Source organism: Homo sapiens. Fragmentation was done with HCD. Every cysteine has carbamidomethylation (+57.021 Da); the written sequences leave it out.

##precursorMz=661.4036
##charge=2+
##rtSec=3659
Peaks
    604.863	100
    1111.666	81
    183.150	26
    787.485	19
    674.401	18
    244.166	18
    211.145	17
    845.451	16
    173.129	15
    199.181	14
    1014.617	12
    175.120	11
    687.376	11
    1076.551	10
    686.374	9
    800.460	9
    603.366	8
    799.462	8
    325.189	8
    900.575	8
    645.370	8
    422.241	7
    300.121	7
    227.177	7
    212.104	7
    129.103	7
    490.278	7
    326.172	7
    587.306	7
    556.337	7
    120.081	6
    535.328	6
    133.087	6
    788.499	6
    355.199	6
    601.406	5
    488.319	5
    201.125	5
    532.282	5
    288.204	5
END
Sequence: LPPNLLALFAPR, 99%
Formula: C64H104N16O14
Error: +0.6 ppm
Explained intensity: 68%
Protein match: U1 small nuclear ribonucleoprotein 70 kDa (SNRNP70, P08621)
Protein positions: 5-16
Precursor neutral mass: 1320.793 Da
Order not fixed by the main ion series: F9-P11
Annotation: 175.120 -> y1 | 490.278 -> y4 | 603.366 -> y5 | 674.401 -> y6 | 787.485 -> y7 | 900.575 -> y8 | 1014.617 -> y9 | 1111.666 -> y10 | 556.337 -> y10++ | 604.863 -> y11++ | 211.145 -> b2 | 422.241 -> b4 | 535.328 -> b5 | 183.150 -> a2 | 199.181 -> int(LL-CO) | 212.104 -> int(PN) | 227.177 -> int(LL) | 325.189 -> int(PNL) | 120.081 -> immonium F